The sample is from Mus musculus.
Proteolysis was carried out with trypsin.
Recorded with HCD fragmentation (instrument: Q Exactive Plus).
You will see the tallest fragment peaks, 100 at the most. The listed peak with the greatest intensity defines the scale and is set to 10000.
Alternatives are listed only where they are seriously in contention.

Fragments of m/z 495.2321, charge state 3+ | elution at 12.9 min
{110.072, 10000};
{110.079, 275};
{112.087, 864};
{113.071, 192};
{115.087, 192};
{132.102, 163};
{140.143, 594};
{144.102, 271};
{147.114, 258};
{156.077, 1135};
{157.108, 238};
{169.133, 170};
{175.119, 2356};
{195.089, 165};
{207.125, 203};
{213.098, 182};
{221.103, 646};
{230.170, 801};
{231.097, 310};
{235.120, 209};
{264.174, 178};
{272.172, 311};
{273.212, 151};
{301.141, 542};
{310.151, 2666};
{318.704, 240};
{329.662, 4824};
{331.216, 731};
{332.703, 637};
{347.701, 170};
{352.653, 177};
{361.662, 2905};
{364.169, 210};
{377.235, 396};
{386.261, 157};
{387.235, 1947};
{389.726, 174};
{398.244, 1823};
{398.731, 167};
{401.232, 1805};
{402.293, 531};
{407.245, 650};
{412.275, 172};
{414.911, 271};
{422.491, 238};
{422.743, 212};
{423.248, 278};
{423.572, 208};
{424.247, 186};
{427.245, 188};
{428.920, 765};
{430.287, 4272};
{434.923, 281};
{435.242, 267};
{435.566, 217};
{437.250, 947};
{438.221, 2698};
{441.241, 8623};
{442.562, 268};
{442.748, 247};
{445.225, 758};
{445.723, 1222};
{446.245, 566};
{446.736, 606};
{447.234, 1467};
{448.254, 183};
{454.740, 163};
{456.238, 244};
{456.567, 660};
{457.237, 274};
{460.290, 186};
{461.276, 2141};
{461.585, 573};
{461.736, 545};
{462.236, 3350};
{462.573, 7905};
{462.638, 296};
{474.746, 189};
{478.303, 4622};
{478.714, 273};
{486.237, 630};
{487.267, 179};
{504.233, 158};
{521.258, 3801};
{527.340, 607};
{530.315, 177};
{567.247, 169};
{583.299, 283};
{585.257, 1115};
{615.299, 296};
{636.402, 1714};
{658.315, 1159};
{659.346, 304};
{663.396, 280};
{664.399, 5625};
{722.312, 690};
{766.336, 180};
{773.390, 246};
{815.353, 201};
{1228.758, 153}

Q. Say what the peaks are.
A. 110.072 Imm-H; 112.087 Imm-R-NH3; 157.108 y1-H2O; 175.119 y1; 195.089 int(GH); 207.125 int(PH-CO); 230.170 whole tag; 235.120 int(PH); 331.216 b1; 332.703 b4^2; 361.662 y6-H3PO4^2; 401.232 b5^2; 402.293 a2; 412.275 b2-H2O; 430.287 b2; 438.221 y4-H3PO4; 462.573 precursor-H3PO4^3; 474.746 b6^2; 478.714 y8-H3PO4^2; 527.340 b3; 585.257 y5-H3PO4; 636.402 a4; 664.399 b4; 722.312 y6-H3PO4

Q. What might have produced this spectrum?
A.
* (tmt)-TVPHHM(ox)GHS(ph)R (99%)

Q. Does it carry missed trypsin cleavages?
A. None present.